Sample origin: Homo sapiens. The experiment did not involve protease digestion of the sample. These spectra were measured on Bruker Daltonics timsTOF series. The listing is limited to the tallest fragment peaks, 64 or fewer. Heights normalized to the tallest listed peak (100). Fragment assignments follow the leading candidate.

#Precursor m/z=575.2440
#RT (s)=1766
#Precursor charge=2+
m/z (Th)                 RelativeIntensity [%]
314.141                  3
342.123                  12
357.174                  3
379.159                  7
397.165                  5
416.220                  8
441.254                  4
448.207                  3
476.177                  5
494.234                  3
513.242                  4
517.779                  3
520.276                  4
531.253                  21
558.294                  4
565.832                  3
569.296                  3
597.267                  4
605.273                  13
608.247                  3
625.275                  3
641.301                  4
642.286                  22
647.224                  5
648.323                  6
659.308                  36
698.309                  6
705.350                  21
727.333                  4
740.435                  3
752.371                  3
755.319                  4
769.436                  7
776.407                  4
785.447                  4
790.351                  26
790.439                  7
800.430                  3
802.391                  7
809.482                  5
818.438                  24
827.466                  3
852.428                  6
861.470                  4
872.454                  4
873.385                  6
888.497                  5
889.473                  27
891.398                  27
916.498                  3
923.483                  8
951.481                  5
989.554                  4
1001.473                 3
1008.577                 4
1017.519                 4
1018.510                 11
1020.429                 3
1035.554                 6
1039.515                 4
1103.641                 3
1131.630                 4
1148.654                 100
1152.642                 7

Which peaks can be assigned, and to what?
416.220: y3+
531.253: y4+
659.308: y5+
790.351: y6+
891.398: y7+
1020.429: y8+
513.242: y4-H2O+
641.301: y5-H2O+
642.286: y5-NH3+
873.385: y7-H2O+
342.123: b3-H2O+
357.174: internal QDI
476.177: internal TMQD
494.234: internal QDIH

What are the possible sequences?
1) EETMQDIHF [0.99]